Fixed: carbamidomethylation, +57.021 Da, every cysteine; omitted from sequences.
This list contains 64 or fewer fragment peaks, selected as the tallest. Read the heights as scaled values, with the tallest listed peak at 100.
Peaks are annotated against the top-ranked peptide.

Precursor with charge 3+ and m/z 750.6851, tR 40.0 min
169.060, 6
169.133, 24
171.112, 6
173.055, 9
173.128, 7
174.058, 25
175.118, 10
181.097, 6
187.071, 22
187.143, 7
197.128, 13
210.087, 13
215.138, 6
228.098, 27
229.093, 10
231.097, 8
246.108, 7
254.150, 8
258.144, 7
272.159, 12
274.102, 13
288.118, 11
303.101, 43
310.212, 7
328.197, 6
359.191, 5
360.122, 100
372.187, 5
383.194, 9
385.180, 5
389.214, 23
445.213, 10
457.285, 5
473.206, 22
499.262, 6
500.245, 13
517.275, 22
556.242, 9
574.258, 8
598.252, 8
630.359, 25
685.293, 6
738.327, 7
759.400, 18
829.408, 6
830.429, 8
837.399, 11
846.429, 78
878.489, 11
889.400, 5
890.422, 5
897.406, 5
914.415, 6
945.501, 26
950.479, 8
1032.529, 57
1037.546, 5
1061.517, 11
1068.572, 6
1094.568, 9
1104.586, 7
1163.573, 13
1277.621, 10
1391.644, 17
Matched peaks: b3 at 360.12, y7 at 846.43, y9 at 1032.53, b2 at 303.10, y8 at 945.50, b1 at 174.06, y5 at 630.36, y3 at 389.21, int(EG) at 187.07, y4 at 517.28, b4 at 473.21, y6 at 759.40, y12 at 1391.64, int(IT-H2O) at 197.13, y10 at 1163.57, y4-NH3 at 500.25, int(GIT) at 272.16, int(TEG) at 288.12, y11 at 1277.62, int(NN) at 229.09, a4 at 445.21, b5-H2O at 556.24, b5 at 574.26, int(GIT-H2O) at 254.15, int(TE) at 231.10, y2-NH3 at 258.14, int(IT-CO) at 187.14, y4-H2O at 499.26, int(GI) at 171.11, y7-NH3 at 829.41, int(EG-H2O) at 169.06, b6-H2O at 685.29, int(IT) at 215.14, y3-NH3 at 372.19, int(GVNN) at 385.18
Leading candidate: [Acetyl]-MEGITEGVNNMSVSEIQNQK - very high
Modified residues: acetylation on the N-terminus; Formula: C91H152N26O36S2; Monoisotopic mass: 2249.0304 Da; Precursor mass error: +1.4 ppm; Intensity explained: 72%; Backbone bonds with an ion: 15 of 19; Protein match: Uncharacterized protein At2g34160-like (LOC104233997, A0A1U7XH38); Protein positions: 1-20; Residues the ladder does not order: E6-V8, N18-K20

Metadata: The sample was prepared from Nicotiana benthamiana. Experimental condition: material: leaf. The protease used was trypsin. Mass spectrometer: Q Exactive. Fragmentation method: HCD.